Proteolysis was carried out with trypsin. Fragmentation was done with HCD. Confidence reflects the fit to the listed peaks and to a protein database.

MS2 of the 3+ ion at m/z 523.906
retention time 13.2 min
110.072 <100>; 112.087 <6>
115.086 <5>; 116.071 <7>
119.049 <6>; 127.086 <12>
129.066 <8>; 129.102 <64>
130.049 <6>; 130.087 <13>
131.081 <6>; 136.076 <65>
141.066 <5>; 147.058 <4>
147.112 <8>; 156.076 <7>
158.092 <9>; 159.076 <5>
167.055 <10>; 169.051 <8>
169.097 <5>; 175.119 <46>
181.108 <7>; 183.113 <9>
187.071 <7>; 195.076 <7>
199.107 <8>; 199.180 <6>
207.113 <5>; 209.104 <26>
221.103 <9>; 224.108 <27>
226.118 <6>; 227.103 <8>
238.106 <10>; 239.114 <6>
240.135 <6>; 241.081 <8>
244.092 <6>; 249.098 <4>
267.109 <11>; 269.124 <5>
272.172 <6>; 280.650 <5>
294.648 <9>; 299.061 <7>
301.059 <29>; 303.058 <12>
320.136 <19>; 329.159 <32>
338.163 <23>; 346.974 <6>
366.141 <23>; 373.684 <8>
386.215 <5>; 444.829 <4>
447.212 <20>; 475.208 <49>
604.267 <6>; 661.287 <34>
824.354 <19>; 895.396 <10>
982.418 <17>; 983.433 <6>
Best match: HAEHISAYGEGNER
How sure: confident
Elemental formula: C65H96N22O24
Calculated monoisotopic mass: 1568.6968 Da
Share of listed intensity explained: 61%
Backbone bonds with an ion: 8 of 13
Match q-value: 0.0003
Observed mass: 1568.696 Da
Interpreted peaks:
110.07	imm(H)
136.08	imm(Y)
475.21	b4
175.12	y1
661.29	y6
329.16	b6-H2O 2+
209.10	b2
338.16	b6 2+
447.21	a4
320.14	b3-H2O
824.35	y7
982.42	y9
267.11	int EH
895.40	y8
238.11	b4 2+
158.09	y1-NH3
294.65	b5 2+
373.68	b7 2+
187.07	int GE
181.11	a2
112.09	imm(R-NH3)
239.11	int EH-CO
131.08	int SA-CO
604.27	y5
244.09	int NE
141.07	int SA-H2O
159.08	int SA
249.10	int EH-H2O